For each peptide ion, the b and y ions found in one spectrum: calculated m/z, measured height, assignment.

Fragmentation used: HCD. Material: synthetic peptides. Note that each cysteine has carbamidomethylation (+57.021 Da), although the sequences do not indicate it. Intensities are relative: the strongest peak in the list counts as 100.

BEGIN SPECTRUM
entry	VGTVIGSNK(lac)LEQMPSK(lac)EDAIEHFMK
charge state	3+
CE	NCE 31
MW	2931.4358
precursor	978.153
M/Z int label
147.113 57.67 y1
157.097 69.24 b2
258.145 98.29 b3
278.153 20.03 y2
357.213 76.27 b4
425.222 32.93 y3
470.297 16.02 b5
495.739 2.67 y8++
560.261 8.87 y9++
562.281 50.93 y4
660.319 7.85 y10++
691.323 23.80 y5
703.835 9.64 y11++
728.394 2.95 b8
752.361 78.08 y12++
804.407 27.37 y6
817.881 4.97 y13++
875.444 28.56 y7
881.911 2.44 y14++
946.432 15.19 y15++
990.471 28.88 y8
1041.594 14.33 b10
1065.025 2.88 b19++
1103.032 9.43 y17++
1119.514 33.45 y9
1160.053 4.17 y18++
1170.636 2.60 b11
1232.080 22.72 y20++
1288.622 18.79 y21++
1298.695 5.91 b12
1319.630 6.74 y10
1338.156 9.28 y22++
1393.672 0.69 b24++
1406.662 9.20 y11
1503.715 100.00 y12
1634.755 8.95 y13
1762.814 4.80 y14
1891.856 13.31 y15
END SPECTRUM

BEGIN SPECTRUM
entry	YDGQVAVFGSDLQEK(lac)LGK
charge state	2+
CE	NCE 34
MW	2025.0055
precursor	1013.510
M/Z int label
147.113 14.38 y1
204.134 20.98 y2
279.098 35.08 b2
317.218 18.60 y3
336.119 11.32 b3
464.178 31.30 b4
517.334 35.72 y4
563.246 11.20 b5
634.283 18.76 b6
646.377 19.12 y5
733.352 5.87 b7
774.436 11.52 y6
887.520 18.58 y7
1089.579 17.64 y9
1146.600 53.32 y10
1293.668 100.00 y11
1392.737 37.60 y12
1463.774 45.02 y13
1562.842 9.13 y14
END SPECTRUM

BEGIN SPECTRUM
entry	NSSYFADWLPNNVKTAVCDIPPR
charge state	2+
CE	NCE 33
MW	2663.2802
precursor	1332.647
M/Z int label
175.119 49.58 y1
272.172 36.50 y2
369.224 78.42 y3
482.309 100.00 y4
597.336 6.34 y5
757.366 12.23 y6
856.435 6.83 y7
927.472 14.42 y8
1028.519 24.69 y9
END SPECTRUM

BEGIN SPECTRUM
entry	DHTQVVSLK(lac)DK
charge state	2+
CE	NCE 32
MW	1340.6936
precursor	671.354
M/Z int label
147.113 15.62 y1
253.093 100.00 b2
262.140 15.81 y2
354.141 16.66 b3
384.188 0.26 b7++
462.256 13.39 y3
482.199 10.00 b4
545.311 0.28 y9++
575.340 9.09 y4
581.268 11.33 b5
680.336 5.89 b6
761.440 17.71 y6
767.368 2.73 b7
860.509 14.34 y7
880.452 1.37 b8
988.567 16.20 y8
1080.568 0.17 b9
1089.615 23.22 y9
END SPECTRUM

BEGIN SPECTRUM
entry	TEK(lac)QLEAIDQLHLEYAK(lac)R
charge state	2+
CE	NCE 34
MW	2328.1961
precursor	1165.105
M/Z int label
175.119 29.98 y1
231.098 5.03 b2
375.235 9.01 y2
431.214 65.38 b3
446.272 23.80 y3
559.272 29.37 b4
609.336 57.32 y4
672.356 19.51 b5
738.378 43.63 y5
764.910 9.13 y12++
801.399 8.20 b6
829.431 5.29 y13++
851.462 47.29 y6
872.436 11.49 b7
885.973 6.17 y14++
985.520 6.62 b8
988.521 100.00 y7
1050.060 11.49 y16++
1101.605 51.03 y8
1229.664 65.97 y9
1344.691 98.78 y10
1457.775 72.56 y11
1478.749 9.80 b12
1528.812 89.50 y12
1591.833 6.02 b13
1657.854 63.13 y13
1770.938 37.28 y14
1898.997 9.44 y15
END SPECTRUM

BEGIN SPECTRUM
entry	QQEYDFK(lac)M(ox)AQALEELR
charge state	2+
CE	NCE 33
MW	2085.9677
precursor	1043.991
M/Z int label
175.119 100.00 y1
288.203 51.95 y2
546.288 45.70 y4
858.468 40.06 y7
929.505 43.58 y8
1076.541 41.85 y9
1276.657 33.67 y10
END SPECTRUM

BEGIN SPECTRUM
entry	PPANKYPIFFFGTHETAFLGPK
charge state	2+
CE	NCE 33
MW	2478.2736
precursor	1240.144
M/Z int label
147.113 100.00 y1
195.113 9.40 b2
244.166 24.30 y2
266.150 7.85 b3
301.187 52.98 y3
414.271 27.98 y4
561.340 25.00 y5
632.377 18.32 y6
733.424 26.03 y7
862.467 16.81 y8
999.526 16.83 y9
1157.595 42.72 y11
1304.663 22.67 y12
1451.732 15.33 y13
1598.800 19.10 y14
END SPECTRUM

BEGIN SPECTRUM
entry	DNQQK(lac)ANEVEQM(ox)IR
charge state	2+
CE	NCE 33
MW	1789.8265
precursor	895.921
M/Z int label
175.119 46.26 y1
230.077 25.93 b2
288.203 22.92 y2
358.136 39.06 b3
435.238 15.08 y3
486.194 28.86 b4
563.297 26.66 y4
686.310 30.05 b5
692.340 50.24 y5
757.348 6.81 b6
791.408 47.27 y6
920.451 26.34 y7
1034.494 67.29 y8
1105.531 100.00 y9
1305.647 60.25 y10
1433.705 15.52 y11
END SPECTRUM

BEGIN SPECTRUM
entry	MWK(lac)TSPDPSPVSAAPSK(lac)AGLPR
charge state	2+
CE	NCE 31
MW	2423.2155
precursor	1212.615
M/Z int label
175.119 27.54 y1
272.172 56.20 y2
318.127 17.74 b2
385.256 8.81 y3
442.277 25.34 y4
513.314 24.89 y5
518.243 100.00 b3
619.291 20.86 b4
661.875 13.87 y13++
706.323 23.93 b5
713.430 6.01 y6
753.917 13.98 y15++
800.462 5.35 y7
803.376 3.82 b6
856.403 9.22 b16++
859.957 25.42 y17++
897.515 91.70 y8
903.473 26.44 y18++
918.403 7.49 b7
953.997 8.62 y19++
956.461 0.76 b17++
968.552 33.81 y9
1039.589 18.30 y10
1054.055 4.76 y20++
1102.487 7.18 b9
1125.559 0.71 b21++
1126.621 34.40 y11
1199.540 1.31 b10
1225.690 6.48 y12
1322.743 66.36 y13
1409.775 9.84 y14
1506.828 79.49 y15
1527.715 10.28 b14
1621.854 8.94 y16
1718.907 58.69 y17
1805.939 11.27 y18
1906.987 1.04 y19
1982.953 0.57 b18
END SPECTRUM